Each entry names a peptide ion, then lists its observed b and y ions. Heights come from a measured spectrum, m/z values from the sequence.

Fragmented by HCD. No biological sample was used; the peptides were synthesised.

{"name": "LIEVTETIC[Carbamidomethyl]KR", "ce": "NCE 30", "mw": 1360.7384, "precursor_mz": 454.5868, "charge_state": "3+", "m_z": [1006.535,907.467,806.419,677.376,624.834,576.329,568.292,503.771,463.245,454.237,403.713,356.218,339.192,303.214,227.175,175.119], "intensity": [16,100,52,72,28,32,93,45,40,90,13,5,15,7,31,17], "ion": ["y8","y7","y6","y5","y10 2+","y4","y9 2+","y8 2+","y3","y7 2+","y6 2+","b3","y5 2+","y2","b2","y1"]}

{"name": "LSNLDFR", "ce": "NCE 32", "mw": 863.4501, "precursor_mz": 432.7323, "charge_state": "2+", "m_z": [751.373,664.341,550.298,437.214,322.187,315.166,201.123,175.119], "intensity": [100,61,12,18,88,4,13,7], "ion": ["y6","y5","y4","y3","y2","b3","b2","y1"]}

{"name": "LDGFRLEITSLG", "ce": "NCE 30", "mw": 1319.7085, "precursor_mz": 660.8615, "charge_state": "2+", "m_z": [1207.632,1132.600,1092.605,1045.568,1035.583,944.520,831.436,702.393,623.346,589.309,566.803,523.287,490.287,472.764,433.208,416.222,377.203,286.140,276.155,229.118,189.123], "intensity": [5,100,9,44,2,60,74,6,3,7,15,15,3,19,1,20,12,9,20,25,71], "ion": ["y11","b10","y10","b9","y9","b8","b7","b6","b11 2+","b5","b10 2+","b9 2+","y5","b8 2+","b4","b7 2+","y4","b3","y3","b2","y2"]}

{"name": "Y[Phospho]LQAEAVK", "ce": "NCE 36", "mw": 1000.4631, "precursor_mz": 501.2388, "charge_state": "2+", "m_z": [758.441,645.357,556.217,517.298,485.180,446.261,357.121,317.218,246.181,147.113], "intensity": [16,71,5,100,19,32,28,50,40,67], "ion": ["y7","y6","b4","y5","b3","y4","b2","y3","y2","y1"]}

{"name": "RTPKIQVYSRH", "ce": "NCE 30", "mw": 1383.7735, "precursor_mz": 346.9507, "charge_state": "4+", "m_z": [902.484,789.400,724.446,661.342,562.273,483.304,451.746,412.261,399.210,362.727,355.209,312.178,298.698,281.640,258.156,242.156,200.109,156.077], "intensity": [4,11,4,30,96,62,4,7,100,8,4,12,18,20,67,19,3,45], "ion": ["y7","y6","b6","y5","y4","b4","y7 2+","b7 2+","y3","b6 2+","b3","y2","b5 2+","y4 2+","b2","b4 2+","y3 2+","y1"]}

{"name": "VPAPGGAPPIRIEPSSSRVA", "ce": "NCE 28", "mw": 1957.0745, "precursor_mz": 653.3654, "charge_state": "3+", "m_z": [930.010,881.484,845.965,797.439,768.928,740.418,704.899,703.373,656.373,628.362,550.298,268.166,197.128], "intensity": [7,38,100,20,7,3,30,5,3,3,3,23,24], "ion": ["y19 2+","y18 2+","y17 2+","y16 2+","y15 2+","y14 2+","y13 2+","y7","y12 2+","b13 2+","b7","b3","b2"]}

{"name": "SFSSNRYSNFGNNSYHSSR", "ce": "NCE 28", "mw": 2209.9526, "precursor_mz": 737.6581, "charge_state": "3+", "m_z": [1247.544,1190.522,1043.454,1021.445,988.933,975.412,964.423,945.417,931.896,929.411,901.901,850.380,842.379,781.835,738.319,736.337,681.297,679.316,649.305,641.782,595.765,584.760,522.231,511.226,486.242,482.715,425.694,368.672,349.183,325.156,322.140,262.151,243.625,235.108,175.119], "intensity": [2,3,7,7,27,1,3,4,3,2,2,6,2,2,100,7,1,1,7,1,2,4,1,5,8,3,3,1,6,1,2,2,3,6,1], "ion": ["b11","b10","b9","y9","y17 2+","b17 2+","y8","y16 2+","b16 2+","b8","y15 2+","y7","b7","b14 2+","b13 2+","y6","b12 2+","b6","y5","y11 2+","b10 2+","y10 2+","b9 2+","y9 2+","y4","y8 2+","y7 2+","y6 2+","y3","y5 2+","b3","y2","y4 2+","b2","y1"]}

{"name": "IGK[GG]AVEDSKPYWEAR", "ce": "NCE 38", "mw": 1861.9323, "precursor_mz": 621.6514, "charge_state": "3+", "m_z": [1450.696,1379.659,1280.591,1151.548,1036.521,949.489,875.431,821.394,725.852,724.341,690.333,640.799,561.278,484.288,413.251,411.201,375.199,246.156,175.119,171.113], "intensity": [5,6,12,9,12,5,4,100,8,18,3,4,17,4,17,10,4,14,14,8], "ion": ["y12","y11","y10","y9","y8","y7","y14 2+","y6","y12 2+","y5","y11 2+","y10 2+","y4","b4","b3","y6 2+","y3","y2","y1","b2"]}

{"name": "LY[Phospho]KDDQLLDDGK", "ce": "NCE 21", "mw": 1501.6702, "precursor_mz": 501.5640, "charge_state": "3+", "m_z": [956.412,843.328,715.270,695.300,678.790,660.356,650.279,592.765,573.786,547.272,535.252,478.710,434.188,422.168,394.711,358.139,357.121,330.682,319.161,204.134,147.113], "intensity": [14,17,16,40,6,37,100,25,12,92,15,47,30,20,18,37,6,6,15,61,6], "ion": ["b7","b6","b5","y11 2+","b11 2+","y6","b10 2+","b9 2+","y10 2+","y5","b8 2+","b7 2+","y4","b6 2+","y7 2+","b5 2+","b2","y6 2+","y3","y2","y1"]}

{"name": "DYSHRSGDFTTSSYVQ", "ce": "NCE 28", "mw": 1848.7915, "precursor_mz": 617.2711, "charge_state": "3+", "m_z": [1441.598,1267.534,1166.486,1065.438,918.370,852.368,803.343,802.834,721.303,677.787,659.290,634.271,583.747,533.223,503.188,459.689,279.098,246.145,147.076], "intensity": [1,1,2,3,4,8,12,14,28,12,2,13,9,3,1,2,1,22,100], "ion": ["b13","b11","b10","b9","b8","b15 2+","b7","b14 2+","b13 2+","b12 2+","b5","b11 2+","b10 2+","b9 2+","b4","b8 2+","b2","y2","y1"]}

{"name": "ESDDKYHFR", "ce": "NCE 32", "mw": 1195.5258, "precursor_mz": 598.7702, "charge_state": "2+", "m_z": [1067.490,1022.421,980.458,875.353,865.432,750.405,738.294,622.310,534.249,490.733,459.246,447.136,433.219,375.706,322.187,217.082,175.119], "intensity": [9,3,20,5,20,30,5,100,51,26,84,5,53,39,42,3,41], "ion": ["y8","b8","y7","b7","y6","y5","b6","y4","y8 2+","y7 2+","y3","b4","y6 2+","y5 2+","y2","b2","y1"]}

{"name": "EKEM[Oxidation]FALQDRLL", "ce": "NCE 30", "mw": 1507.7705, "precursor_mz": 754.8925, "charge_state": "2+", "m_z": [1251.640,1122.598,975.562,828.494,757.457,690.371,689.345,644.373,632.803,516.314,401.287,387.187,258.145], "intensity": [47,30,69,100,76,44,27,65,20,29,39,34,26], "ion": ["y10","y9","y8","y7","y6","y11 2+","b11 2+","y5","b10 2+","y4","y3","b3","b2"]}

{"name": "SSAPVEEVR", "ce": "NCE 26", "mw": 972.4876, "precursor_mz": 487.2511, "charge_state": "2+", "m_z": [799.431,728.394,631.341,532.273,403.230,400.219,364.701,274.187,246.108,175.119,175.071], "intensity": [13,70,12,14,3,24,100,5,2,2,7], "ion": ["y7","y6","y5","y4","y3","y7 2+","y6 2+","y2","b3","y1","b2"]}

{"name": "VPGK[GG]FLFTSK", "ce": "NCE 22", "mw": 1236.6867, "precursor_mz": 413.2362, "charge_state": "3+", "m_z": [1041.573,756.440,742.413,643.356,595.345,569.816,521.290,496.288,492.779,482.261,378.724,335.193,322.182,298.176,248.648,241.634,234.145,197.128,147.113], "intensity": [2,6,11,9,17,100,14,4,7,70,8,25,3,3,2,8,10,6,6], "ion": ["y8","b6","y6","b5","y5","y9 2+","y8 2+","b4","y7 2+","y4","b6 2+","y3","b5 2+","y5 2+","b4 2+","y4 2+","y2","b2","y1"]}